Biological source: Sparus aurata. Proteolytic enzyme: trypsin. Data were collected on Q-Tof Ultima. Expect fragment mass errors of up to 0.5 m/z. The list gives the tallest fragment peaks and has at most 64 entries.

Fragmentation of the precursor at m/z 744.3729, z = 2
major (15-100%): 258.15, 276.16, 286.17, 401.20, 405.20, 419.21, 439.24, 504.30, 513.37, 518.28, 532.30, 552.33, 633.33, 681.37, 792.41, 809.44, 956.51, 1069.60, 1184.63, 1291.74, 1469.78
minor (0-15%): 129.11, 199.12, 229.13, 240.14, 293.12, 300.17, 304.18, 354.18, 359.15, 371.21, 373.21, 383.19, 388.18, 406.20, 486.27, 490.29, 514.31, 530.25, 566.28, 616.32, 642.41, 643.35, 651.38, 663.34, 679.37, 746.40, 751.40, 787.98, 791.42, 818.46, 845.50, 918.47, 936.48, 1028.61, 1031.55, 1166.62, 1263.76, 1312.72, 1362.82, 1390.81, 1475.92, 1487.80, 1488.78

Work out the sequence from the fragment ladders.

The neutral mass is 1486.731 Da for the 2+ precursor at m/z 744.3729.

y series, C-terminal end first, starting from the mass of water plus a proton (19.018):
y 439.24: +420.22 = a gap that this step does not resolve
y 552.33: +113.09 = L/I
y 681.37: +129.04 = E
y 809.44: +128.07 = K/Q
y 956.51: +147.07 = F
y 1069.60: +113.09 = L/I
y 1184.63: +115.03 = D
y 1312.72: +128.09 = K/Q
Last y ion to MH+: 175.02 = a gap that this step does not resolve

b series | from N-terminus | start H+ (1.007):
b2 304.18: +303.17 = possibly F + R, or M(+15.99) + R (order not shown)
b3 419.21: +115.03 = D
b4 532.30: +113.09 = L/I
b5 679.37: +147.07 = F
b7 936.48: +257.11 = possibly A + W, or C(+57.02) + P, or E + K/Q, or R + T (order not shown)

Result: (175.02 Da)(K/Q)DLF(K/Q)EL(420.22 Da), incomplete where a mass is shown. L is written for L/I.

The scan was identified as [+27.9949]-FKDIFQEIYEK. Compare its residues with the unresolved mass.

175.02 Da is [+27.9949]-F, whose residues add up to 175.063.
420.22 Da is YEK, whose residues add up to 420.201.
The peptide's calculated mass is 1486.734 Da.

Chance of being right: 0.90
Assigned peaks:
m/z 439.24: y3
m/z 552.33: y4
m/z 681.37: y5
m/z 809.44: y6
m/z 405.20: y6 2+
m/z 956.51: y7
m/z 1069.60: y8
m/z 1184.63: y9
m/z 1312.72: y10
m/z 304.18: b2
m/z 419.21: b3
m/z 532.30: b4
m/z 679.37: b5
m/z 936.48: b7
m/z 129.11: y1-H2O
m/z 258.15: y2-H2O
m/z 663.34: y5-H2O
m/z 791.42: y6-H2O
m/z 792.41: y6-NH3
m/z 1166.62: y9-H2O
m/z 286.17: b2-H2O
m/z 401.20: b3-H2O
m/z 918.47: b7-H2O
m/z 1031.55: b8-H2O
m/z 504.30: a4
m/z 651.38: a5
m/z 276.16: y2 or a2